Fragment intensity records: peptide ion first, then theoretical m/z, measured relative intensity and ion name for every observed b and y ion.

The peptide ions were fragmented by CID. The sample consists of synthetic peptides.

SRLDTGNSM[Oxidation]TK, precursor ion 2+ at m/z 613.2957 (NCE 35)
244.140 6 b2
248.160 11 y2
287.153 1 b5++
315.664 1 b6++
327.150 1 y6++
357.224 3 b3
395.196 5 y3
416.201 3 b8++
435.187 2 y8++
472.251 100 b4
482.228 8 y4
489.719 1 b9++
491.729 1 y9++
540.243 5 b10++
569.780 5 y10++
573.299 25 b5
596.271 22 y5
630.321 4 b6
653.292 5 y6
744.363 13 b7
754.340 59 y7
831.396 13 b8
869.367 7 y8
978.431 16 b9
982.451 9 y9
1079.479 10 b10

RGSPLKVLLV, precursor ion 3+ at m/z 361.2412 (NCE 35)
118.086 5 y1
151.085 1 b3++
199.611 2 b4++
214.130 3 b2
231.170 4 y2
256.153 2 b5++
286.213 1 y5++
301.162 2 b3
320.200 1 b6++
342.755 9 y6++
344.254 8 y3
369.735 1 b7++
391.281 1 y7++
398.215 1 b4
426.277 12 b8++
434.797 1 y8++
443.323 1 y4
463.308 1 y9++
482.819 100 b9++
511.299 2 b5
571.418 3 y5
639.394 1 b6
684.502 1 y6
738.462 1 b7
781.555 1 y7

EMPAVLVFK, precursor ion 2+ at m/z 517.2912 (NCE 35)
147.113 1 y1
261.090 11 b2
294.181 12 y2
303.205 1 y5++
358.143 1 b3
387.250 100 y7++
393.250 14 y3
429.180 1 b4
452.770 1 y8++
506.334 71 y4
528.249 1 b5
605.402 4 y5
641.333 1 b6
676.439 2 y6
740.401 1 b7
773.492 37 y7
887.470 1 b8
904.532 1 y8

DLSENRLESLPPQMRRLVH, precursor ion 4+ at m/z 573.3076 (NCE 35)
227.482 1 y5+++
229.118 5 b2
271.162 1 y6+++
316.150 1 b3
346.199 1 y8+++
358.172 1 b6++
368.229 1 y3
378.550 2 y9+++
406.240 1 y6++
414.714 1 b7++
416.245 2 y10+++
445.193 1 b4
445.256 1 y11+++
470.269 2 y7++
479.235 3 b8++
488.270 1 y12+++
518.795 1 y8++
522.751 1 b9++
524.330 1 y4
525.964 1 y13+++
559.236 2 b5
567.322 6 y9++
579.293 1 b10++
589.633 1 b15+++
616.012 7 y15+++
623.864 2 y10++
659.027 10 y16+++
667.380 11 y11++
688.037 100 y17+++
712.385 1 b18+++
715.337 1 b6
725.732 1 y18+++
731.901 6 y12++
740.376 1 b13++
788.443 1 y13++
811.472 1 y6
828.421 1 b7
923.515 1 y15++
939.531 1 y7
957.464 1 b8
1044.496 1 b9
1133.636 1 y9
1157.580 1 b10
1246.720 1 y10

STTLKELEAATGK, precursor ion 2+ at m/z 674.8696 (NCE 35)
204.134 3 y2
290.135 5 b3
305.182 17 y3
345.195 1 y7++
376.219 8 y4
387.224 1 b7++
403.219 6 b4
447.256 30 y5
451.745 1 b8++
473.764 12 y9++
487.264 1 b9++
530.306 12 y10++
531.314 5 b5
573.306 2 b11++
576.299 22 y6
580.830 46 y11++
601.817 2 b12++
631.354 7 y12++
660.356 14 b6
689.383 37 y7
773.440 10 b7
818.425 100 y8
902.483 18 b8
946.520 71 y9
973.520 8 b9
1044.557 11 b10
1059.604 18 y10
1145.605 9 b11
1160.652 9 y11
1202.626 6 b12
1261.700 1 y12

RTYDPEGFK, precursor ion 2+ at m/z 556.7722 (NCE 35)
258.156 1 b2
268.627 1 b4++
289.153 1 y5++
294.181 2 y2
317.153 1 b5++
351.203 18 y3
381.674 1 b6++
410.185 1 b7++
421.219 1 b3
428.198 1 y7++
478.722 1 y8++
480.245 1 y4
483.719 1 b8++
536.246 100 b4
577.298 92 y5
633.299 1 b5
692.325 1 y6
762.342 15 b6
819.363 8 b7
855.388 1 y7
956.436 2 y8
966.432 9 b8

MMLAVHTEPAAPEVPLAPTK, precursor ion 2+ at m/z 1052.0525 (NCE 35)
345.213 15 y3
376.172 2 b3
416.250 5 y4
447.209 4 b4
529.334 1 y5
541.262 1 b10++
546.278 6 b5
547.316 1 y11++
576.781 1 b11++
595.843 2 y12++
626.387 45 y6
660.364 2 y13++
683.337 22 b6
725.456 16 y7
739.363 3 b14++
779.417 34 y15++
784.384 18 b7
787.889 2 b15++
844.431 2 b16++
854.498 2 y8
879.950 2 b17++
913.427 62 b8
921.012 4 y18++
928.476 1 b18++
951.551 45 y9
986.532 5 y19++
1010.480 5 b9
1022.588 16 y10
1081.517 7 b10
1093.625 5 y11
1152.554 36 b11
1190.678 100 y12
1319.721 23 y13
1378.649 8 b13
1420.768 41 y14
1477.718 37 b14
1557.827 22 y15
1574.771 1 b15
1656.896 2 y16
1687.855 4 b16
1758.892 15 b17
1956.992 1 b19

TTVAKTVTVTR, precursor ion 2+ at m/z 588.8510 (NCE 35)
175.119 7 y1
203.103 5 b2
251.155 1 b5++
276.167 4 y2
288.179 1 y5++
302.171 11 b3
373.208 12 b4
375.235 7 y3
402.751 8 y7++
438.269 11 y8++
451.271 1 b9++
476.283 20 y4
487.803 43 y9++
501.303 7 b5
538.327 8 y10++
575.351 33 y5
602.351 9 b6
676.399 100 y6
701.419 4 b7
802.467 4 b8
804.494 45 y7
875.531 39 y8
901.535 2 b9
974.599 10 y9
1002.583 3 b10
1075.647 1 y10